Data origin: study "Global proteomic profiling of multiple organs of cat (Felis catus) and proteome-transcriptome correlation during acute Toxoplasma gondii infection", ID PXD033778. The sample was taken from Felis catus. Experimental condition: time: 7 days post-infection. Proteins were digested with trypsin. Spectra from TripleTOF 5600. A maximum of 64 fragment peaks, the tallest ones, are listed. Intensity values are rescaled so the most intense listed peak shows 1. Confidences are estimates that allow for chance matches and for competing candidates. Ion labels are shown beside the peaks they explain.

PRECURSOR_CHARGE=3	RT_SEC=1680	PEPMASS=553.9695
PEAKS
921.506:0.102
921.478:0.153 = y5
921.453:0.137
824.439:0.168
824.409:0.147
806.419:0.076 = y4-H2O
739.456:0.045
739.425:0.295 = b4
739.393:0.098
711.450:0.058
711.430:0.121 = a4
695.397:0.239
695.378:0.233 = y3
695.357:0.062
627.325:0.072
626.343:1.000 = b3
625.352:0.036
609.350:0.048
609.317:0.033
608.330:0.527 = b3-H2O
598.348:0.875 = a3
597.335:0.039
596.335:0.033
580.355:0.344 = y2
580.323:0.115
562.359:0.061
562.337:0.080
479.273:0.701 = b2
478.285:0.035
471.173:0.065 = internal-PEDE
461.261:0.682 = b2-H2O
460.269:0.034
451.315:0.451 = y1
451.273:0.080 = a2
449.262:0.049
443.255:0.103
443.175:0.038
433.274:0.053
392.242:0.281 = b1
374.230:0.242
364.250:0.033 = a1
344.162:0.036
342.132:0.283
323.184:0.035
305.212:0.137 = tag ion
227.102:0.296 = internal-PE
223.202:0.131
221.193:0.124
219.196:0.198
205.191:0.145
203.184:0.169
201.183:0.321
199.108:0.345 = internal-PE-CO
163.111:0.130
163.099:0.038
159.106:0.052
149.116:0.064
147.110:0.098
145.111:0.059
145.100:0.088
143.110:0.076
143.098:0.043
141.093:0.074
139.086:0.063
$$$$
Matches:
  (itraq8)-SSFLPEDEK(itraq8) (0.99)
Molecular formula: C60[13C]14H118N16[15N]2O24 | Calculated mass: 1658.8977 Da | From protein: Adenosine deaminase (ADA, A0ABI7YI20) | Protein positions: 332-340 | Protein's organism: Felis catus | Measured neutral mass: 1658.887 Da | Order taken from the database: P5-E6